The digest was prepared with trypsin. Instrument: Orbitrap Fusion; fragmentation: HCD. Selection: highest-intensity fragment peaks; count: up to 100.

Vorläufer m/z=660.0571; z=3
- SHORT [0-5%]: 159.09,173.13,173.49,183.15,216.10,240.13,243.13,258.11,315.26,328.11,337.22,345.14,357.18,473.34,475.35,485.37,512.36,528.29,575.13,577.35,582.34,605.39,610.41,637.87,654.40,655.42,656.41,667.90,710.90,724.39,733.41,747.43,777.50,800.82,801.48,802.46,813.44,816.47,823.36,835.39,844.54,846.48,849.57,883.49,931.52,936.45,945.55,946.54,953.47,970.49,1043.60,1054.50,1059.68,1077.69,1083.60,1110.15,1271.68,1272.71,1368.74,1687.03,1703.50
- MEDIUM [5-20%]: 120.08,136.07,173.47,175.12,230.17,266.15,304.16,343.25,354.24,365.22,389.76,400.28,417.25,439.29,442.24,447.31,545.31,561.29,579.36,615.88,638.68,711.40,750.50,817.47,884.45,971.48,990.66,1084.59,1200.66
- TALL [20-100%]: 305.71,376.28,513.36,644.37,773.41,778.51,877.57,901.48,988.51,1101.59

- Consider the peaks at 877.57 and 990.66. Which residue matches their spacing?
  Subtraction gives 113.09, which matches the residue mass of leucine or isoleucine (L/I) (113.08).

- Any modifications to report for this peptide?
  Yes, the peptide carries a TMT 6/10/11-plex tag on the N-terminus.

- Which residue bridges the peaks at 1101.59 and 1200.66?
  A difference of 99.07 is observed; it matches valine (V), residue mass 99.07.

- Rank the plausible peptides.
  (tmt)-GLLPPAVLSQEVQLER (0.99)

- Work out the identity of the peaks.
  y1	175.12
int SQ	216.10
tag ion	230.17
int LE	243.13
int QE	258.11
int PPA	266.15
y2	304.16
int SQE	345.14
int QEV	357.18
int PPAV	365.22
b2	400.28
y3	417.25
y7-H2O++	442.24
a3	485.37
b3	513.36
y4	545.31
b4	610.41
y5	644.37
y13++	733.41
y6	773.41
b6	778.51
y15++	846.48
a7	849.57
b7	877.57
y7-NH3	884.45
y7	901.48
y8-H2O	970.49
y8-NH3	971.48
y8	988.51
b8	990.66
b9-H2O	1059.68
b9	1077.69
y9	1101.59
y10	1200.66
y11	1271.68
y12	1368.74

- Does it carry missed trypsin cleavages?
  Missed sites: 0.